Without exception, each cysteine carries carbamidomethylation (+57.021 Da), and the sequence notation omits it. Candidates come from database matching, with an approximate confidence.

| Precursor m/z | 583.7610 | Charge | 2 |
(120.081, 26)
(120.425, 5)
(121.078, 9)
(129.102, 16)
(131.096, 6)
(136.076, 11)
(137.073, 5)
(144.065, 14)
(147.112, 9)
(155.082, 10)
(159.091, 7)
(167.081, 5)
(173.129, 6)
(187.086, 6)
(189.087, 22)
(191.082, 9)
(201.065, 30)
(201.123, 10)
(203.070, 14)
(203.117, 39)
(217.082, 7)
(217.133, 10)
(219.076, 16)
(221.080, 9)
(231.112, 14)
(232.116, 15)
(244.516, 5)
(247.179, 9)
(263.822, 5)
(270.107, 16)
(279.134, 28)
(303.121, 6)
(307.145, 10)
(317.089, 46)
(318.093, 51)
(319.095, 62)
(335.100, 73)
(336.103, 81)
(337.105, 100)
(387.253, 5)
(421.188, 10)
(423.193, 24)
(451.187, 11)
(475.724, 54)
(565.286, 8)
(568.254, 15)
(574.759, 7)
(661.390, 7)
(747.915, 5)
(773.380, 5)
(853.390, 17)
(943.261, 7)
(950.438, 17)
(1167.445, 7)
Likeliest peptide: DTPGDIFNCK
Confidence: 0.99
Molecular formula: C49H75N13O18S
Theoretical neutral mass: 1165.5074 Da
Precursor mass error: +0.1 ppm
Share of listed intensity explained: 21%
Bonds covered: 6 of 9
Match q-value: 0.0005
Peak annotations:
120.081,imm(F)
129.102,y1-H2O
147.112,y1
189.087,a2
217.082,b2
307.145,y2
421.188,y3
475.724,y8^2+
568.254,y4
574.759,precursor-H2O^2+
853.390,y7
950.438,y8

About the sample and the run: Derived from Physcomitrium patens. Proteolysis was carried out with trypsin. The peptide ions were fragmented by HCD; the mass spectrometer was Q Exactive.